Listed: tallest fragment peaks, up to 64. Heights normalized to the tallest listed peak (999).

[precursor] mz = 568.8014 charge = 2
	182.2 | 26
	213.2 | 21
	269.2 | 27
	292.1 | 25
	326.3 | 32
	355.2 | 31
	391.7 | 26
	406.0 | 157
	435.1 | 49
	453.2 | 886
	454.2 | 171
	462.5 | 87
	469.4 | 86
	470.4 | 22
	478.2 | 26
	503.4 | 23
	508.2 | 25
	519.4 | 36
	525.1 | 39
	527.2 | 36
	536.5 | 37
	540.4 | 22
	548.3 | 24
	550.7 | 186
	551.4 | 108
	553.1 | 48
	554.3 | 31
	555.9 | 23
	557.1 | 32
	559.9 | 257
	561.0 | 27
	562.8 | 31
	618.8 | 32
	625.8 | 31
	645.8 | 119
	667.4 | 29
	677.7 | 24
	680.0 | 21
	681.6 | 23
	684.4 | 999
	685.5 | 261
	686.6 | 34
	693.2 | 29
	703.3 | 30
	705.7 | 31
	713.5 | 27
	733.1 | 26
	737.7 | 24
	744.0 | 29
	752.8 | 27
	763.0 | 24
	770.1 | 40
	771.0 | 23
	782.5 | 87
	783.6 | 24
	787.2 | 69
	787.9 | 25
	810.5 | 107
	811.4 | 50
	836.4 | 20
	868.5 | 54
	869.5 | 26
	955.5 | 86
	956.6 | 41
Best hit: RVDVTLPSSY (confident, 98%)
Modifications: none; Chemical formula: C50H81N13O17; Mass error: +0.8 ppm; Bonds covered: 3 of 9; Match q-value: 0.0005; Taxon: Homo sapiens; Neutral mass: 1135.588 Da; Stretches of unproven order: R1-L6, P7-S8
Fragment annotation:
m/z 182.2: y1+
m/z 269.2: y2+
m/z 453.2: y4+
m/z 454.2: y4+ 13C
m/z 469.4: b9-H2O++
m/z 548.3: y5-H2O+
m/z 559.9: precursor-H2O++
m/z 684.4: b6+
m/z 685.5: b6+ 13C
m/z 868.5: b8+
m/z 869.5: b8+ 13C
m/z 955.5: b9+
m/z 956.6: b9+ 13C

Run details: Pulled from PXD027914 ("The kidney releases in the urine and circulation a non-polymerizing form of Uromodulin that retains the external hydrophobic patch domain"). Source organism: Homo sapiens. Sample details: method: Orbitrap Fusion Lumos, chymotrypsin digest, CID. Digested with chymotrypsin. Ion dissociation was performed by CID. Fragment m/z values are accurate only to about 0.5.